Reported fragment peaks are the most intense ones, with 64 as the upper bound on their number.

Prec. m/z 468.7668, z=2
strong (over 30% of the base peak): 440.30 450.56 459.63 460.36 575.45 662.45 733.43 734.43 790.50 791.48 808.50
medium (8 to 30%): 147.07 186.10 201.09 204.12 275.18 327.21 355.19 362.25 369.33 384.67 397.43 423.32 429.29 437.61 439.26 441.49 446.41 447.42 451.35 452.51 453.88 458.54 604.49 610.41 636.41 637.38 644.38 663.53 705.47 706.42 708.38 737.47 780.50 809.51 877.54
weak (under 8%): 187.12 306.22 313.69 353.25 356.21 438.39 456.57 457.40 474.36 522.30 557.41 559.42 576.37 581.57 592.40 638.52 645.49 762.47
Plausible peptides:
- RGLFTSAGK (firm)
Precursor error: +0.2 ppm
Intensity explained: 49%
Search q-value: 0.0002
Source protein: Peptidoglycan glycosyltransferase RodA (rodA, P9WN99)
Species: Mycobacterium tuberculosis
Peak identities: y1 147.07; y2 204.12; y3 275.18; y4 362.25; y6 610.41; y8 780.50; b3 327.21; b4 474.36; b5 575.45; b6 662.45; b7 733.43; b8 790.50; y6-H2O 592.40; y7-H2O++ 353.25; b5-H2O 557.41; b6-H2O 644.38; a2 or y2-H2O 186.10; y7-H2O or a7 705.47; p-H2O++ 459.63; b5 13C 576.37; b6 13C 663.53; b7 13C 734.43; b8 13C 791.48

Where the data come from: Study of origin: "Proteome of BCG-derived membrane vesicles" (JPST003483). Sampled organism(s): Mycobacterium tuberculosis variant bovis BCG. The proteins were cleaved with trypsin. Which instrument? LTQ Orbitrap Velos Pro. Expect fragment mass errors of up to 0.5 m/z.